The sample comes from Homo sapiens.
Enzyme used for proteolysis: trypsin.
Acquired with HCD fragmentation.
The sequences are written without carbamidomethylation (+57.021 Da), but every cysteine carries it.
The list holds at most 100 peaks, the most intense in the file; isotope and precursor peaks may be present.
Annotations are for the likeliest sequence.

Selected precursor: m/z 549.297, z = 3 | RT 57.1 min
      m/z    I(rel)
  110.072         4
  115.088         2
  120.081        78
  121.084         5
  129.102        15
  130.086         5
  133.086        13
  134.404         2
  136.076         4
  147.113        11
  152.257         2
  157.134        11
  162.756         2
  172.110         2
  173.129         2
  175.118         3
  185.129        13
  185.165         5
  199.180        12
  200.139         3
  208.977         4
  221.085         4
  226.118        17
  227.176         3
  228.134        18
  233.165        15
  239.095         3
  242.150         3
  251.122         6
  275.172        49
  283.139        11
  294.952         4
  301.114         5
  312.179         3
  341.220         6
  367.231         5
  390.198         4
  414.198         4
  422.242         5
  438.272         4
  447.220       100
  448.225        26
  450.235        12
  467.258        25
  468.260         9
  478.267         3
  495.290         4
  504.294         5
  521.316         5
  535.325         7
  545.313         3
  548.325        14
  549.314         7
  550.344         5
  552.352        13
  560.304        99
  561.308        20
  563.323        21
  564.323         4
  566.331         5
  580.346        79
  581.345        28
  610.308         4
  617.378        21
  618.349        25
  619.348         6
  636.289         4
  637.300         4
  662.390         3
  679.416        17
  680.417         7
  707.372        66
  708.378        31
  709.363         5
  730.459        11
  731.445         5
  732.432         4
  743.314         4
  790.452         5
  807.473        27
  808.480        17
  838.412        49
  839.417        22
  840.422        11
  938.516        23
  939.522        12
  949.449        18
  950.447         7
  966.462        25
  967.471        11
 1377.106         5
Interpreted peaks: F immonium (120.081); F immonium isotope (121.084); y1-H2O (129.102); y1-NH3 (130.086); y1 (147.113); a2 (157.134); b2 (185.129); y2-H2O (200.139); int PQ (226.118); int VQ (228.134); b3 (242.150); y3 (275.172); int GPQ (283.139); int GDGA (301.114); int QLV (341.220); y4 (390.198); int PQLV (438.272); y5 (447.220); y5 isotope (448.225); b5-NH3 (450.235); b5 (467.258); b5 isotope (468.260); a6 (552.352); y6 (560.304); y6 isotope (561.308); b6-NH3 (563.323); b6-NH3 isotope (564.323); int PQLVQ (566.331); b6 (580.346); b6 isotope (581.345); b7-NH3 (662.390); b7 (679.416); b7 isotope (680.417); y7 (707.372); y7 isotope (708.378); b8-NH3 (790.452); b8 (807.473); b8 isotope (808.480); y8 (838.412); y8 isotope (839.417); y8 2nd isotope (840.422); b9 (938.516); b9 isotope (939.522); y9-NH3 (949.449); y9-NH3 isotope (950.447)
Rank 1: LAGPQLVQMFIGDGAK as its M+1 isotope, high, 90%
Modifications: none
Calculated monoisotopic mass: 1643.8705 Da
Explained intensity: 77%
Protein match: 26S proteasome regulatory subunit 6A (PSMC3, P17980)
Residues: 251-266
Protein's organism: Homo sapiens